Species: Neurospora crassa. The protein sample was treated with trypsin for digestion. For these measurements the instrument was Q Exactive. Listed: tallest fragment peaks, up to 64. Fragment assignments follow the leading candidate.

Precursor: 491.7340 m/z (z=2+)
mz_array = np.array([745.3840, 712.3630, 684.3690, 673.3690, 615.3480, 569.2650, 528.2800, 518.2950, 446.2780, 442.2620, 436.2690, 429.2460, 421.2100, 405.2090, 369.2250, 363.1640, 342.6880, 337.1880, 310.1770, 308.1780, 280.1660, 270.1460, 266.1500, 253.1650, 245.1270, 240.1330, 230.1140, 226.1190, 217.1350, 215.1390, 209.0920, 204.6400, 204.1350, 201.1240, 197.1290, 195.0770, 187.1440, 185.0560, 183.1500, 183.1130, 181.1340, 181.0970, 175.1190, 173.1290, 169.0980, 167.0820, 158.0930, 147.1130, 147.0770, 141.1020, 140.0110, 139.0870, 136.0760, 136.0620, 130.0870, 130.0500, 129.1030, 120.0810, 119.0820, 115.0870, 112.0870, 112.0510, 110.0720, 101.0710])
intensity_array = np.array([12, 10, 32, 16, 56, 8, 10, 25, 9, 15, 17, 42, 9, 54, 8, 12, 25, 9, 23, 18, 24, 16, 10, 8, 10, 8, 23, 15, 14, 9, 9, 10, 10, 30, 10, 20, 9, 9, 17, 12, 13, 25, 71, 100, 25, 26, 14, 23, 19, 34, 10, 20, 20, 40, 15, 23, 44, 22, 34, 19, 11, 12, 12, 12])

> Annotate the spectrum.
- 175.1190: y1 +R
- 405.2090: y3 +TE
- 518.2950: y4 +I
- 615.3480: y5 +P
- 308.1780: y5(2+)
- 201.1240: b2 +SL
- 158.0930: y1-NH3
- 684.3690: y6-H3PO4
- 342.6880: y6-H3PO4(2+)
- 183.1130: b2-H2O
- 270.1460: b3-H3PO4
- 173.1290: a2
- 112.0870: Imm-R-NH3

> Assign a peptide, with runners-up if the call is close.
SLS(+79.97)PITER
P(correct): 99%

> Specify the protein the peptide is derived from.
SAM and PH domain-containing protein (ham-9, Q7S041), residues 147 to 154.

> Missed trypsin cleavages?
Missed sites: 0.

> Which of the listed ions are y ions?
y1, y3, y4 and y5.